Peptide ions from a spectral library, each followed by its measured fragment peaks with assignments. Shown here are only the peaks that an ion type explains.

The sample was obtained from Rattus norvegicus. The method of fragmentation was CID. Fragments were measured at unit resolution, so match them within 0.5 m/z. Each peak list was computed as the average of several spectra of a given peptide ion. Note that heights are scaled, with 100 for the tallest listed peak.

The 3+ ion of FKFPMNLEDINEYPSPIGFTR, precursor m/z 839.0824
874.6(100) y8
690.5(14) y6
1037.6(14) y9
437.8(8) y8++
777.5(8) y7
1478.9(6) b12
345.7(5) y6++
1122.7(5) b9
519.3(5) y9++
480.3(5) y4
739.9(4) b12++
1166.7(4) y10
1235.7(4) b10
1280.7(4) y11
856.6(4) y8-H2O
821.4(3) b13++
1007.6(2) b8
593.4(1) y5
651.4(1) b5
Confidence: very strong